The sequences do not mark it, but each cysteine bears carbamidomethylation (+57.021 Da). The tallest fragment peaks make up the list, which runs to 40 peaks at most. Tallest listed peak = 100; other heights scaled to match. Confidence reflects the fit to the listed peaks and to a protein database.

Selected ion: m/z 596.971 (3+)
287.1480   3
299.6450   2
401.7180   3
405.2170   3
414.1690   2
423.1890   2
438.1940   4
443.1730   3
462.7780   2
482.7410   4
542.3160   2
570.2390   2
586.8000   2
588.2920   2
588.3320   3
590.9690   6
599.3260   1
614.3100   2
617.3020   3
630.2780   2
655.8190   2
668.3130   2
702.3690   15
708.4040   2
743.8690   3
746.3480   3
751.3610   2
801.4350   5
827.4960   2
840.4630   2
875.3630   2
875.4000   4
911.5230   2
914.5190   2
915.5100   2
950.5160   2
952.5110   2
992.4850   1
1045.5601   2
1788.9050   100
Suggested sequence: FRPTDEELVNHYLR - 99%
PTMs: none
Chemical formula: C80H121N23O24
Calculated monoisotopic mass: 1787.8955 Da
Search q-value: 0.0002
Precursor neutral mass: 1787.891 Da
Residues the ladder does not order: F1-D5, H11-Y12, L13-R14
Ion assignments:
287.1480 b2-NH3
438.1940 b7^2
586.8000 y9^2
588.3320 y4
590.9690 p-H2O^3
617.3020 b5
702.3690 y5
746.3480 b6
751.3610 b12^2
801.4350 y6
875.4000 b7
914.5190 y7
1788.9050 p

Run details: Source organism: Nicotiana benthamiana. Recorded for this sample: material: leaf; treatment: TurboID-EYFP-p14 (bait); extract: streptavidin enrichment of biotinylated proteins; dose: 200 µM biotin; time: 40 h post-infiltration plus 6 h biotin; method: timsTOF Pro 2, DDA. The proteins had been digested by trypsin.